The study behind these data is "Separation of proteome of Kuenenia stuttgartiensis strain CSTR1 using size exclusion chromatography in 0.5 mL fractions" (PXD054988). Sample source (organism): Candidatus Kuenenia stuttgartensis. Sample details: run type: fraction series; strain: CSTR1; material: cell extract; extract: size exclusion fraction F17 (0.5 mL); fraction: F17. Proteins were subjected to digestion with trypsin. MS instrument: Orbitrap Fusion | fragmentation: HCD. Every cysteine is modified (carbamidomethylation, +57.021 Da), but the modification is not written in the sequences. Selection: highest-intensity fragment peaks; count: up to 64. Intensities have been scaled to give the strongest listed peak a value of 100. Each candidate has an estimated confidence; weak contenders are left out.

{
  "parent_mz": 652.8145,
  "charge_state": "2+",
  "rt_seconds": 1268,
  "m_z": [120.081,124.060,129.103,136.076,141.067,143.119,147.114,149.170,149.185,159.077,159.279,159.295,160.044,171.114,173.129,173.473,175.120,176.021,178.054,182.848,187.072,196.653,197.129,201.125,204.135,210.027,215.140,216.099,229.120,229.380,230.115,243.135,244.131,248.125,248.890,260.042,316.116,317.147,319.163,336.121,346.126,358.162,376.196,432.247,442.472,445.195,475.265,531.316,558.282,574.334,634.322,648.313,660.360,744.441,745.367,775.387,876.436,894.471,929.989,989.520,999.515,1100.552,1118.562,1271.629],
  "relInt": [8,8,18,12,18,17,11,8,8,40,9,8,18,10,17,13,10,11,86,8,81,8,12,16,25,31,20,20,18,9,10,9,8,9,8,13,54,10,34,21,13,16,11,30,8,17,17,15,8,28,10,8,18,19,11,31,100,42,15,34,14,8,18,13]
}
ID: GEEITDEVIDGK
ID confidence: very high
Calculated mass: 1303.6143 Da | Explained intensity: 44% | Bond coverage: 10 of 11 | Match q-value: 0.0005 | Taxon: Kuenenia stuttgartiensis | Order taken from the database: G1-E2
Fragment annotation: 129.103 = y1-H2O, 147.114 = y1, 159.077 = a2, 187.072 = b2, 204.135 = y2, 316.116 = b3, 319.163 = y3, 346.126 = internal-TDE, 432.247 = y4, 445.195 = internal-TDEV, 531.316 = y5, 660.360 = y6, 775.387 = y7, 876.436 = y8, 989.520 = y9, 1100.552 = y10-H2O, 1118.562 = y10